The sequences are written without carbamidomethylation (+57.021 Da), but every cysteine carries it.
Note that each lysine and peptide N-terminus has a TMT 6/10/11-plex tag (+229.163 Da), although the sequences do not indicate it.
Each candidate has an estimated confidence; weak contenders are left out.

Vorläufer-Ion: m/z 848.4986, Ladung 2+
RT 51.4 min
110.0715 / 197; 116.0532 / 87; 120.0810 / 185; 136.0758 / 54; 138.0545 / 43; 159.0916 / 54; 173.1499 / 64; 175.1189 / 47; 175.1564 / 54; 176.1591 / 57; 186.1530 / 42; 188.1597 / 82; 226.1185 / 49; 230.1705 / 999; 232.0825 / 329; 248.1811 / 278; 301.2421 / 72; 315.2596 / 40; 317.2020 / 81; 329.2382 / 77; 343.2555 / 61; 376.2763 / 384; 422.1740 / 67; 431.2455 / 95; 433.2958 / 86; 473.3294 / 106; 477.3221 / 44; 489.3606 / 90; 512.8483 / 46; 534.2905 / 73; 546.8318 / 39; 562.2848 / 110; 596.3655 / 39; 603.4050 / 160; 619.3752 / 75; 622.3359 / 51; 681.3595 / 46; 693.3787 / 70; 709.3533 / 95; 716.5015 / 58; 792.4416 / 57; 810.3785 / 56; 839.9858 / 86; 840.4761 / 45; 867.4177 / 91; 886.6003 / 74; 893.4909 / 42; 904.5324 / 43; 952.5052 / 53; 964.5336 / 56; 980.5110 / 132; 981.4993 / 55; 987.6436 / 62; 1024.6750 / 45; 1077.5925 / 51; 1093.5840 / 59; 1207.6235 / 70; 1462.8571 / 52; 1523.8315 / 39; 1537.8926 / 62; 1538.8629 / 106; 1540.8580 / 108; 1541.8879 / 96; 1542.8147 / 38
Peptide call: SNMFTGLINLK
Confidence: 0.99
PTMs: only the fixed ones
Intensity explained: 46%
Cleavages seen: 10 of 10
Source protein: Toll-like receptor 3 (TLR3, O15455)
Location: 372-382
Residues the ladder does not order: none
Peak labels: 230.1705 = intact tag, 376.2763 = y1, 120.0810 = immonium F, 603.4050 = y3, 980.5110 = b7, 562.2848 = b3, 431.2455 = b2, 709.3533 = b4, 867.4177 = b6, 489.3606 = y2, 839.9858 = parent-NH3²⁺, 317.2020 = b1, 886.6003 = y6, 534.2905 = a3, 1207.6235 = b9, 987.6436 = y7, 1093.5840 = b8, 681.3595 = a4

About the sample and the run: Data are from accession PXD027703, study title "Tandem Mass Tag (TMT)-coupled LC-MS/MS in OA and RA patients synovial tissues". The sample under study is from Homo sapiens. Recorded for this sample: run type: fraction series; material: synovial tissue; mixed groups: rheumatoid arthritis pools and osteoarthritis pools; extract: high pH reversed-phase peptide fraction. Proteolytic enzyme: trypsin. MS2 spectra: HCD, acquired on Q Exactive.